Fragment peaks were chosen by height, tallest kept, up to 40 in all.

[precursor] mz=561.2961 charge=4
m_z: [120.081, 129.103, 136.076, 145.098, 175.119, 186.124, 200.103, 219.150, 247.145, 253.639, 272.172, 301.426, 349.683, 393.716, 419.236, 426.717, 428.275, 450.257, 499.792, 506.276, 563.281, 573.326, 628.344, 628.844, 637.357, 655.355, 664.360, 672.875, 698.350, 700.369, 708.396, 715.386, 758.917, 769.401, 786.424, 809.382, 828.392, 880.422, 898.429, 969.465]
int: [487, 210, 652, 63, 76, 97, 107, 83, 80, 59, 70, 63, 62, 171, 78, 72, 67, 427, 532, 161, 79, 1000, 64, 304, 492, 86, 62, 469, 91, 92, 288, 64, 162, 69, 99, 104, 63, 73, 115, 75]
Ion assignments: {"175.12": "y1", "272.17": "y2", "428.28": "y3", "715.39": "y6", "786.42": "y7", "393.72": "y7++", "450.26": "y8++", "499.79": "y9++", "573.33": "y10++", "637.36": "y11++", "672.88": "y12++", "708.40": "y13++", "758.92": "y14++", "506.28": "y14+++", "186.12": "b2", "563.28": "b5", "898.43": "b8", "969.47": "b9", "349.68": "y6-NH3++", "769.40": "y7-NH3", "628.34": "y11-H2O++", "628.84": "y11-NH3++", "664.36": "y12-NH3++", "809.38": "b7-H2O", "880.42": "b8-H2O", "200.10": "internal AQ", "219.15": "internal FV-CO", "247.15": "internal FV", "120.08": "immonium F", "136.08": "immonium Y"}
Peptide: GKETFYTAAQFVLATGERPR, probability 99%
Modified residues: none | Chemical formula: C101H156N28O30 | Intensity explained: 88% | Residues the ladder does not order: G1-K2, E3-F5, T15-E17

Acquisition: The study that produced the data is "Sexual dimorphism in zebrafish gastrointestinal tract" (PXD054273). The sample material stems from Danio rerio. Recorded for this sample: material: gastrointestinal tract. The sample was digested using trypsin. Fragment spectra were generated by HCD and measured on Q Exactive HF.